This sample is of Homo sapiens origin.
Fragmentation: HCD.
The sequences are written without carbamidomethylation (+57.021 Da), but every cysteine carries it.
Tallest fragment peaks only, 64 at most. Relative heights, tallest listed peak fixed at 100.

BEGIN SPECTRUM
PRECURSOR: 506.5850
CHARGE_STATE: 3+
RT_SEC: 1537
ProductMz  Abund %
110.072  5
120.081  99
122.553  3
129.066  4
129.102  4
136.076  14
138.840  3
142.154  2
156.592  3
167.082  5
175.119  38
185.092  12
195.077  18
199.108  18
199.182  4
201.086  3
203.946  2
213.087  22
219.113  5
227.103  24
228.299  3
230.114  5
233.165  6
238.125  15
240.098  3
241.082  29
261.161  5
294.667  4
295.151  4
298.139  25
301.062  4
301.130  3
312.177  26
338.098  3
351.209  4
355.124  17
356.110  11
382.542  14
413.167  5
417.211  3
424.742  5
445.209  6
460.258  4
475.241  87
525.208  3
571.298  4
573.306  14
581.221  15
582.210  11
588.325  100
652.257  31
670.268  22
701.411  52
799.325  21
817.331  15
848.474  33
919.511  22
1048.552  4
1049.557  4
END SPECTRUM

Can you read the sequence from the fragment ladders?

The uncharged mass of the precursor at m/z 506.5850 (3+) is 1516.733 Da.

Stepping through the y ions from the C-terminus, beginning from water plus a proton (19.018):
y1 175.119: +156.101 = R
y2 312.177: +137.058 = H
y3 475.241: +163.064 = Y
y4 588.325: +113.084 = L/I
y5 701.411: +113.086 = L/I
y6 848.474: +147.063 = F
y7 919.511: +71.037 = A
y8 1048.552: +129.041 = E
From the last y ion to the whole peptide (MH+): 469.19 = an unread stretch

We read the b series from the N-terminus, starting from a proton (1.007):
b? 670.268: +669.261 = an unread stretch
b? 817.331: +147.063 = F

Partial sequence: (469.19 Da)EAFLLYHR. Mass does not tell L from I, so L stands for either.

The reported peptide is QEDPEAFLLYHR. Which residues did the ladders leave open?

The gap of 469.19 is QEDP, calculated 469.181.
Its calculated mass is 1516.731 Da, and the precursor gives 1516.733.

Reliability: high
Fragment annotation: 175.119: y1, 312.177: y2, 156.592: y2^2, 475.241: y3, 238.125: y3^2, 588.325: y4, 294.667: y4^2, 701.411: y5, 351.209: y5^2, 848.474: y6, 424.742: y6^2, 919.511: y7, 460.258: y7^2, 1048.552: y8, 573.306: y9^2, 382.542: y9^3, 670.268: b6, 817.331: b7, 295.151: y2-NH3, 571.298: y4-NH3, 240.098: b2-H2O, 241.082: b2-NH3, 355.124: b3-H2O, 356.110: b3-NH3, 581.221: b5-H2O, 582.210: b5-NH3, 652.257: b6-H2O, 799.325: b7-H2O, 230.114: a2, 185.092: int(DP-CO), 199.108: int(PE-CO), 201.086: int(EA), 213.087: int(DP), 219.113: int(AF), 227.103: int(PE), 233.165: int(FL-CO), 261.161: int(FL), 298.139: int(PEA), 301.130: int(YH), 413.167: int(DPEA), 445.209: int(PEAF), 110.072: immonium H, 120.081: immonium F, 136.076: immonium Y, 1049.557: y8 M+1